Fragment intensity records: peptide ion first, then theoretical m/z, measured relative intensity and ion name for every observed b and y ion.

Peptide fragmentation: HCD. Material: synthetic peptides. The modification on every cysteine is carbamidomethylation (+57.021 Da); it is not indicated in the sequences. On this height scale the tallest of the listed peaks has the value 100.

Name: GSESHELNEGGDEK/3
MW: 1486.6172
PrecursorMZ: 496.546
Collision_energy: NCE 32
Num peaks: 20
145.061 25 b2
147.113 25 y1
224.606 2 y4^2
253.116 2 y5^2
276.155 62 y2
391.182 10 y3
448.204 26 y4
492.207 2 b9^2
498.194 6 b5
505.225 100 y5
564.252 18 y10^2
607.768 14 y11^2
627.237 22 b6
634.268 40 y6
672.289 11 y12^2
740.321 22 b7
748.311 24 y7
854.364 15 b8
861.395 12 y8
990.437 11 y9

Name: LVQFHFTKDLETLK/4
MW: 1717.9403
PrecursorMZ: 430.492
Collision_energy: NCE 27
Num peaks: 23
147.113 40 y1
213.160 51 b2
260.197 14 y2
361.245 21 y3
411.228 16 y10^3
423.750 12 y7^2
460.250 16 y11^3
474.274 12 y8^2
487.258 5 b12^3
490.287 16 y4
502.937 35 y12^3
524.952 9 b13^3
535.959 100 y13^3
547.808 33 y9^2
558.795 5 b9^2
603.371 16 y5
616.338 37 y10^2
689.872 86 y11^2
718.398 28 y6
753.901 35 y12^2
846.493 9 y7
947.541 12 y8
1094.609 12 y9

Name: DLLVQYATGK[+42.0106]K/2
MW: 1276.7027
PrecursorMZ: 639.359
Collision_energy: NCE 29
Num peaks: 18
147.113 9 y1
229.118 100 b2
317.218 6 y2
342.202 94 b3
374.240 18 y3
419.227 6 y7^2
441.271 16 b4
468.761 5 y8^2
475.287 26 y4
525.303 3 y9^2
546.325 33 y5
569.329 3 b5
709.388 69 y6
732.393 3 b6
803.430 2 b7
837.446 93 y7
936.515 86 y8
1049.599 24 y9